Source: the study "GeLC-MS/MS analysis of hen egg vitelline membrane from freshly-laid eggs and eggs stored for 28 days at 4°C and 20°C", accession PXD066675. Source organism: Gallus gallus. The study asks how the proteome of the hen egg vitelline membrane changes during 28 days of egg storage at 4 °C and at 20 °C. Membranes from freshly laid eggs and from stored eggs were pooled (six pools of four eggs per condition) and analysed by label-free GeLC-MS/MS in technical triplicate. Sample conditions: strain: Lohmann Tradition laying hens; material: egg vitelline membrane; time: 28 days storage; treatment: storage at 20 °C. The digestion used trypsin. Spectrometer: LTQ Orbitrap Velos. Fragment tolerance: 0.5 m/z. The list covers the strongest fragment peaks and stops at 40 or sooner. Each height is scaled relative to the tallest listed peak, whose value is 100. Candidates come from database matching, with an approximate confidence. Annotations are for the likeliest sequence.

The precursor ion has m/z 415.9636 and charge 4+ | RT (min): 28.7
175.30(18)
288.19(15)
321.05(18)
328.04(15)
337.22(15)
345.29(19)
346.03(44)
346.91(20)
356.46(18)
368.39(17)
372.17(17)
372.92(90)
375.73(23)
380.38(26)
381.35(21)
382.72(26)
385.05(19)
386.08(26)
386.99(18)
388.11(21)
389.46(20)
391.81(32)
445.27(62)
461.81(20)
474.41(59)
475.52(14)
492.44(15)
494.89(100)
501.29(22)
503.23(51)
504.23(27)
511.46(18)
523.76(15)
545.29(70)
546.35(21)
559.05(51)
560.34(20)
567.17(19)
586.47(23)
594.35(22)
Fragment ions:
175.30	y1
288.19	y2
328.04	b2
337.22	b5 2+ or y5 2+
372.92	b9 3+
445.27	b7 2+
474.41	y3
475.52	y3 13C
494.89	y8 2+ or b8 2+
545.29	y4
546.35	y4 13C
559.05	b9 2+
594.35	b10 2+
Putative peptide: [Carbamidomethyl]-NRC[Carbamidomethyl]KGTDVQAWIR
Confidence: 0.30
Other contenders: NRC[Carbamidomethyl]K[Carbamidomethyl]GTDVQAWIR (0.20); NRC[Carbamidomethyl]KGTD[Carbamidomethyl]VQAWIR (0.15)
Observed mass: 1659.825 Da